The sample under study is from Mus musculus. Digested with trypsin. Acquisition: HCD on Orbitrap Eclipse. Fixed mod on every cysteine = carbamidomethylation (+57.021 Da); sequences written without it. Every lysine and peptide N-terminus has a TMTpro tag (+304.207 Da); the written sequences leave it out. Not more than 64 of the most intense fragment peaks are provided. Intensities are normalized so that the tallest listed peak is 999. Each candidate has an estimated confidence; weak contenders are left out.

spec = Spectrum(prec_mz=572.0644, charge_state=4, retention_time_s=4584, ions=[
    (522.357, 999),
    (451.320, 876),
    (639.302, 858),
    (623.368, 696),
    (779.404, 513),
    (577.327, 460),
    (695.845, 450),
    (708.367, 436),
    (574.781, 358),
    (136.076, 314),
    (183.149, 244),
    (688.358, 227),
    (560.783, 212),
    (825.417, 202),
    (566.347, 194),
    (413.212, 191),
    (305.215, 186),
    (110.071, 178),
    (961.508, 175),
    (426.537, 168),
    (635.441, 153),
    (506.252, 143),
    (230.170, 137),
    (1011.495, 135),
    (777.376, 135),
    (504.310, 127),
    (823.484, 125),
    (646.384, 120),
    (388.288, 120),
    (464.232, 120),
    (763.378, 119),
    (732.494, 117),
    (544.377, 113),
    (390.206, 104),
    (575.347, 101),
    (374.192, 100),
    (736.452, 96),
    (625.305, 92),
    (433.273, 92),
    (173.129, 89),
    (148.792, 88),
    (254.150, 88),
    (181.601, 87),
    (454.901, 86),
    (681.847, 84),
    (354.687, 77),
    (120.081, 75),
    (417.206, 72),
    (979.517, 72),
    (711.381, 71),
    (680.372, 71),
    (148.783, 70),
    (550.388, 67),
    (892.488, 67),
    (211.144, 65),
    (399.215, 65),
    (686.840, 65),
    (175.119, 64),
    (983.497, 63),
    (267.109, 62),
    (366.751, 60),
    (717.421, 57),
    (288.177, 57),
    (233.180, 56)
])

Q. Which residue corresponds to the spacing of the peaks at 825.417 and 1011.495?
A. The step is 186.078; tryptophan (W) has residue mass 186.079 and matches it.

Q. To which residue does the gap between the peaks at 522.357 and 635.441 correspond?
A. The separation is 113.084, consistent with leucine or isoleucine (L/I) at residue mass 113.084.

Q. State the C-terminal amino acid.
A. Lysine (K).

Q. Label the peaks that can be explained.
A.
451.32: y1 +K
522.36: y2 +A
635.44: y3 +I
732.49: y4 +P
366.75: y4^2
688.36: b4
825.42: b5 +H
413.21: b5^2
1011.50: b6 +W
506.25: b6^2
574.78: b7^2 +H
639.30: b8^2 +E
426.54: b8^3
695.85: b9^2 +L
464.23: b9^3
777.38: b10^2 +Y
686.84: b9-H2O^2
983.50: a6
183.15: internal-PI-CO
211.14: internal-PI
267.11: internal-HE
110.07: imm H
136.08: imm Y
305.22: tag ion

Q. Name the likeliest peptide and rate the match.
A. NGPDHWHELYPIAK (99%)

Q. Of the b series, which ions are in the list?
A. b4, b5, b6, b7, b8, b9 and b10.

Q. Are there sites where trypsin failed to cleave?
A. No site was missed.

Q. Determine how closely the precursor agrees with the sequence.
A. m/z calculated: 572.0635. Resulting error: +1.5 ppm.

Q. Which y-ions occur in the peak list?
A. y1, y2, y3 and y4.